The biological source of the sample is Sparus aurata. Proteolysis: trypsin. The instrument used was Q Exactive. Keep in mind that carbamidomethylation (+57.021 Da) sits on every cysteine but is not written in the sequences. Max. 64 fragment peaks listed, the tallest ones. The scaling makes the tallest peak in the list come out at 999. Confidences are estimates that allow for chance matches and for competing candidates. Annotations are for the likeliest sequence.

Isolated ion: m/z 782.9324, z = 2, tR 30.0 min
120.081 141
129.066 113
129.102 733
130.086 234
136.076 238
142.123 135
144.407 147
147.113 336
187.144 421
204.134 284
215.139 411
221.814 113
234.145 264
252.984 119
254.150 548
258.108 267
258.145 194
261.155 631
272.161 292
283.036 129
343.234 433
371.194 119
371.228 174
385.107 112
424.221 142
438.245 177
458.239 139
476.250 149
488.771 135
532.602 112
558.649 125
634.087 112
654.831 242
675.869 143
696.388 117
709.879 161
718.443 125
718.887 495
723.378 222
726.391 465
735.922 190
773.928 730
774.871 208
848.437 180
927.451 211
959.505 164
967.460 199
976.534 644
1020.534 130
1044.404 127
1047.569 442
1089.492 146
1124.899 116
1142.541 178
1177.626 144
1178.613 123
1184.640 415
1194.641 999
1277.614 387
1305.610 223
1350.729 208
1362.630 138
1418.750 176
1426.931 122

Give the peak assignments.
y11: 1194.641
y1-H2O: 129.102
prec-H2O++: 773.928
y9: 976.534
b3-H2O: 254.150
y14++: 726.391
y10: 1047.569
a4: 343.234
a2: 187.144
b12: 1184.640
b2: 215.139
y1: 147.113
b3: 272.161
y1-NH3: 130.086
y7: 723.378
y13: 1350.729
internal TGV: 258.145
y4: 438.245
b14: 1418.750
b4: 371.228
y9-NH3: 959.505
b14++: 709.879
y13++: 675.869
immonium F: 120.081
y9++: 488.771

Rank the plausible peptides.
1) LTGVFAPRPSTGPHK | 0.99
Looks chimeric with: AGELIDRGDNTYGGK, 2+, precursor 783.38. Ions: b2 129.066, y2 204.134, b3 258.108, y3 261.155, b4 371.194, y4 424.221, b9 927.451, y9 967.460, b11 1142.541, b12 1305.610, b13 1362.630